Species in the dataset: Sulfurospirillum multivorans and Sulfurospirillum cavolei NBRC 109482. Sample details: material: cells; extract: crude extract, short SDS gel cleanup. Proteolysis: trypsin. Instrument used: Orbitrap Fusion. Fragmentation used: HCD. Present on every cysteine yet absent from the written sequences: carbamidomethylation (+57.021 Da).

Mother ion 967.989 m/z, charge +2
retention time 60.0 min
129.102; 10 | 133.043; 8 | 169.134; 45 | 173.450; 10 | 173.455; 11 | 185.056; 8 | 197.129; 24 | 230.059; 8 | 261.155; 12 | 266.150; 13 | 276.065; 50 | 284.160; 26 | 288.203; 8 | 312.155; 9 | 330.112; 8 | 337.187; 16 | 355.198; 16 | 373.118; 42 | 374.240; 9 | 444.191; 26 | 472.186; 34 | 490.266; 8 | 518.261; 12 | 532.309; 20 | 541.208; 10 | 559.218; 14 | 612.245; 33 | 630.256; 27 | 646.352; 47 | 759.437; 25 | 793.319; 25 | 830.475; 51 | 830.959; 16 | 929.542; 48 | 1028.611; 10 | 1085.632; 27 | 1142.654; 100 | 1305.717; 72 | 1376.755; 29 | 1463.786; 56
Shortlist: {"CDPVSAYGGVVAINGTLNK": 0.99}
Mods: only the fixed ones
Formula: C83H135N23O28S
Explained intensity: 91%
Source protein: Bifunctional purine biosynthesis protein PurH (purH, A0AA86AM24)
Location: 289-307
Peak annotations:
129.102; 10 = y1-H2O | 133.043; 8 = a1 | 169.134; 45 = internal PV-CO | 173.450; 10 = ? | 173.455; 11 = ? | 185.056; 8 = ? | 197.129; 24 = internal PV | 230.059; 8 = ? | 261.155; 12 = y2 | 266.150; 13 = internal PVS-H2O | 276.065; 50 = b2 | 284.160; 26 = internal PVS | 288.203; 8 = ? | 312.155; 9 = internal DPV | 330.112; 8 = ? | 337.187; 16 = ? | 355.198; 16 = internal PVSA | 373.118; 42 = b3 | 374.240; 9 = y3 | 444.191; 26 = a4 | 472.186; 34 = b4 | 490.266; 8 = ? | 518.261; 12 = internal PVSAY | 532.309; 20 = y5 | 541.208; 10 = b5-H2O | 559.218; 14 = b5 | 612.245; 33 = b6-H2O | 630.256; 27 = b6 | 646.352; 47 = y6 | 759.437; 25 = y7 | 793.319; 25 = b7 | 830.475; 51 = y8 | 830.959; 16 = ? | 929.542; 48 = y9 | 1028.611; 10 = y10 | 1085.632; 27 = y11 | 1142.654; 100 = y12 | 1305.717; 72 = y13 | 1376.755; 29 = y14 | 1463.786; 56 = y15